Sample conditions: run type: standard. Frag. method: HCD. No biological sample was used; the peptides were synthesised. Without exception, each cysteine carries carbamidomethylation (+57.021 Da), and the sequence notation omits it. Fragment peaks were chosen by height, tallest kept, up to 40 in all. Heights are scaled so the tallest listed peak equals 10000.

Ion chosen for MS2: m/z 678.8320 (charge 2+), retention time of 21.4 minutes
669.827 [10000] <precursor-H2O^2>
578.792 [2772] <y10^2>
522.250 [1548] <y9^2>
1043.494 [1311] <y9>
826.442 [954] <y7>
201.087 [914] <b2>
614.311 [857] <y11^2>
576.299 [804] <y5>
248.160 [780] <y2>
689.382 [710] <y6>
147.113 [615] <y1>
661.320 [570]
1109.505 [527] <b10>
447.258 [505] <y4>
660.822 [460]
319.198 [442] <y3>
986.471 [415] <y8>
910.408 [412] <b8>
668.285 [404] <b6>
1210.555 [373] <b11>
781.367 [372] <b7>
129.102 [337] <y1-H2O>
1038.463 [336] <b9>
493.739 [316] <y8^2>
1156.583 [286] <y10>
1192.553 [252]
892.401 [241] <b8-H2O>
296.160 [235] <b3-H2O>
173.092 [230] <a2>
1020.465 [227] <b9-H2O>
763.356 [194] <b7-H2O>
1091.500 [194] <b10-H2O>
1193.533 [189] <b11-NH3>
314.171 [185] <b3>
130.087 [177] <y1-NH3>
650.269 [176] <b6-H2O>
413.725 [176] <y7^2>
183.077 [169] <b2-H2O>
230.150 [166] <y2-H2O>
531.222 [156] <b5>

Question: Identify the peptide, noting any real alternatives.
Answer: EALGCHIEQATK
Confidence in the match: high

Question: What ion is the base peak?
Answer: The signal at m/z 669.827 is annotated precursor-H2O^2: the whole peptide after loss of water.

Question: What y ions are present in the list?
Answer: y1, y2, y3, y4, y5, y6, y7, y8, y9, y10 and y11.

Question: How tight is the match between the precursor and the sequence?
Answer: Compared with the calculated m/z (678.8325), the error amounts to -0.7 ppm.